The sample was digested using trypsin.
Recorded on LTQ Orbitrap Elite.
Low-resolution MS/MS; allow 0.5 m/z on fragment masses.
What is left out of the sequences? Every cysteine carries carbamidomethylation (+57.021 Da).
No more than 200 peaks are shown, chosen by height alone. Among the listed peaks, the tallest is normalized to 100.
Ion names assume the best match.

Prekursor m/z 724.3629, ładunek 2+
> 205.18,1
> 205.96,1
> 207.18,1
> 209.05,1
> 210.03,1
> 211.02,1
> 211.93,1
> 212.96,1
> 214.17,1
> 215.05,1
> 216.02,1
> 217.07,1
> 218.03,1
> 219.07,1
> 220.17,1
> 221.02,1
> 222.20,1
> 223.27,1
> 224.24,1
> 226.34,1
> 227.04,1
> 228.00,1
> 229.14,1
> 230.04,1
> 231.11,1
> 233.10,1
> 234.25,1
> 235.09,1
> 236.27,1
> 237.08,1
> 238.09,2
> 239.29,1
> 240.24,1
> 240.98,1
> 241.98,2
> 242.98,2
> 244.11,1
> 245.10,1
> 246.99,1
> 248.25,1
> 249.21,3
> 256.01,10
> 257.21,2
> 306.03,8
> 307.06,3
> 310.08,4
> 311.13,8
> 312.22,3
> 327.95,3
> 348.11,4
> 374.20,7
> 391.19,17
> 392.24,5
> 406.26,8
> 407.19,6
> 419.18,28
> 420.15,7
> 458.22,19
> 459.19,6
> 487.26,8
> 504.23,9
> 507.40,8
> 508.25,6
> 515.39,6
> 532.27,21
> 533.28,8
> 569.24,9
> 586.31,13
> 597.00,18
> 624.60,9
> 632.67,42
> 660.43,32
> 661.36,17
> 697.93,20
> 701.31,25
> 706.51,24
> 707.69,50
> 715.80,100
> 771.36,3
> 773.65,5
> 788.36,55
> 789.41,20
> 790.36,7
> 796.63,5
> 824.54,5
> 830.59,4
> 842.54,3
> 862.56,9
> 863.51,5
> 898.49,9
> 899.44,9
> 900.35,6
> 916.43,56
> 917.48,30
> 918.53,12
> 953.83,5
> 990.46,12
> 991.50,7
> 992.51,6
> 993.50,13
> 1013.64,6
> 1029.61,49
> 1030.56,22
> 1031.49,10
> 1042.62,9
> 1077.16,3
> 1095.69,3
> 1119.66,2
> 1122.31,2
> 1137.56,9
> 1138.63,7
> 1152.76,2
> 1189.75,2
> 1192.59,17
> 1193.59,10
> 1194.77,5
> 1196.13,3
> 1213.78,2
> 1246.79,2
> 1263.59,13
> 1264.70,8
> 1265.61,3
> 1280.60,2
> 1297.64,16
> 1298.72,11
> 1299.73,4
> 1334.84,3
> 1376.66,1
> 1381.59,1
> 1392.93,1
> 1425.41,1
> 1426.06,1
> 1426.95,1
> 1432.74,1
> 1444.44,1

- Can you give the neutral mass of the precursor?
  1446.711 Da, found by subtracting 1.00728 from the m/z and multiplying the difference by 2.

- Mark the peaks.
  311.13 y2 +CK(+4), 458.22 y3 +F, 586.31 y4 +Q, 701.31 y5 +D, 788.36 y6 +S, 916.43 y7 +Q, 1029.61 y8 +L, 1192.59 y9 +Y, 597.00 y9++, 1263.59 y10 +A, 632.67 y10++, 419.18 b4, 532.27 b5 +L, 660.43 b6 +Q, 862.56 b8 +SD, 990.46 b9 +Q, 1137.56 b10 +F, 1297.64 b11 +C, 569.24 y4-NH3, 771.36 y6-NH3, 898.49 y7-H2O, 899.44 y7-NH3, 238.09 b3-H2O, 1119.66 b10-H2O, 1280.60 b11-NH3, 391.19 a4, 504.23 a5, 715.80 p-H2O++, 420.15 b4 iso1, 459.19 y3 iso1, 533.28 b5 iso1, 661.36 b6 iso1, 789.41 y6 iso1, 863.51 b8 iso1, 900.35 y7-NH3 iso1, 917.48 y7 iso1, 991.50 b9 iso1, 1030.56 y8 iso1, 1138.63 b10 iso1, 1193.59 y9 iso1, 1264.70 y10 iso1, 1298.72 b11 iso1

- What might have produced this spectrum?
  IAAYLQSDQFCK(+4)
ID confidence: almost certain

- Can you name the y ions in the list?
  y2, y3, y4, y5, y6, y7, y8, y9 and y10.